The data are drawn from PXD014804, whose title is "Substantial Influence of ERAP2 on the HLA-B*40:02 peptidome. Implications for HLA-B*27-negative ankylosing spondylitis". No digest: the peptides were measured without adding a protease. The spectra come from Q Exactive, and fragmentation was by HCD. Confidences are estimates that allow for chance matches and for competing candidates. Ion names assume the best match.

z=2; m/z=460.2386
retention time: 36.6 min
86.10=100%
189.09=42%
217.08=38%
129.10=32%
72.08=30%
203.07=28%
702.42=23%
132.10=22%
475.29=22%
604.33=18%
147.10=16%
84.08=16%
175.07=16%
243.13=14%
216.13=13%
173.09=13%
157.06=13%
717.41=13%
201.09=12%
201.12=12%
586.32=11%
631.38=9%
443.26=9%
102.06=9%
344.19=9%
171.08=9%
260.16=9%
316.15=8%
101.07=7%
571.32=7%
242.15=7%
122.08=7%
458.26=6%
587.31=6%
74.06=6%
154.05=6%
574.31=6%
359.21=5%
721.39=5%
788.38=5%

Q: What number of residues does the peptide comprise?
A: Number of residues: 8.

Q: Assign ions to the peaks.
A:
132.10: y1 +L
260.16: y2 +Q
475.29: y4 +SK
604.33: y5 +E
717.41: y6 +L
359.21: y6++
203.07: b2 +SD
316.15: b3 +L
788.38: b7
242.15: y2-H2O
243.13: y2-NH3
458.26: y4-NH3
586.32: y5-H2O
175.07: a2
189.09: int ES-CO
216.13: int SK
217.08: int ES
344.19: int SKQ
84.08: imm(K-NH3)
86.10: imm(L/I)
101.07: imm(Q)
102.06: imm(E)

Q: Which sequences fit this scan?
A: SDLESKQL, almost certain

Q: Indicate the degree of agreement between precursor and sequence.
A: The theoretical m/z is 460.2402, which gives an error of -3.5 ppm.

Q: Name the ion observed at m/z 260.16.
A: m/z 260.16 corresponds to y2, i.e. the last 2 residues (QL), charge 1+.

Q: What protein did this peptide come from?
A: Choline kinase alpha (CHKA, P35790), residues 41 to 48.